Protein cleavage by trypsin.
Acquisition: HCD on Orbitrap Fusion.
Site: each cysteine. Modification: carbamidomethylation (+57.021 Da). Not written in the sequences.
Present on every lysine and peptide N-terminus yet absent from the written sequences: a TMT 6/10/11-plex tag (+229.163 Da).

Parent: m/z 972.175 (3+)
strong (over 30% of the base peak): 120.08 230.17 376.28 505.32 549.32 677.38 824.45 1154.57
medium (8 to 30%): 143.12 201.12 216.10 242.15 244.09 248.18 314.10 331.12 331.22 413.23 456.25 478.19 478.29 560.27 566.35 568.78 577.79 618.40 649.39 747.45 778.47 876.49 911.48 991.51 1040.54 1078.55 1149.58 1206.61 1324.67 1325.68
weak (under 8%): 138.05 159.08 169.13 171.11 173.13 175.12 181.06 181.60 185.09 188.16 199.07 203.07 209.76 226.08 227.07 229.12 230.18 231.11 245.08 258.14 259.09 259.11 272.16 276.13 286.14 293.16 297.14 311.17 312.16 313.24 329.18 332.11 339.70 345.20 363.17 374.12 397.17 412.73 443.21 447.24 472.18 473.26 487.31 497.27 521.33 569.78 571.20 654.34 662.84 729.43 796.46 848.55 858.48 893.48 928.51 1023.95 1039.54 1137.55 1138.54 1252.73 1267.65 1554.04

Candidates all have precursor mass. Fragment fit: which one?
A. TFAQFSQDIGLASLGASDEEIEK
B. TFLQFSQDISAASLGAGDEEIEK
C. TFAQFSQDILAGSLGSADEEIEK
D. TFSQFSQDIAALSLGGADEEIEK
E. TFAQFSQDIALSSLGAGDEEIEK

TFAQFSQDIGLASLGASDEEIEK, labeled A.

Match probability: 99%
Peaks accounted for: 376.28: y1, 505.32: y2, 618.40: y3, 747.45: y4, 876.49: y5, 991.51: y6, 1078.55: y7, 1149.58: y8, 1206.61: y9, 331.22: b1, 478.29: b2, 549.32: b3, 677.38: b4, 824.45: b5, 911.48: b6, 1039.54: b7, 1154.57: b8, 1267.65: b9, 1324.67: b10, 487.31: y2-H2O, 729.43: y4-H2O, 858.48: y5-H2O, 893.48: b6-H2O, 1137.55: b8-NH3, 521.33: a3, 649.39: a4, 796.46: a5, 143.12: int(IG-CO), 159.08: int(AS), 171.11: int(IG), 173.13: int(SL-CO), 201.12: int(SL), 203.07: int(SD), 216.10: int(SQ), 227.07: int(DE-H2O), 229.12: int(DI), 242.15: int(GLA), 244.09: int(QD), 245.08: int(DE), 258.14: int(SLG), 259.09: int(EE), 272.16: int(LAS), 276.13: int(QF), 286.14: int(DIG), 314.10: int(SDE-H2O), 329.18: int(GLAS), 331.12: int(SQD), 332.11: int(SDE), 363.17: int(QFS), 374.12: int(DEE), 478.19: int(FSQD), 120.08: imm(F), 230.17: whole tag, 1325.68: b10 iso1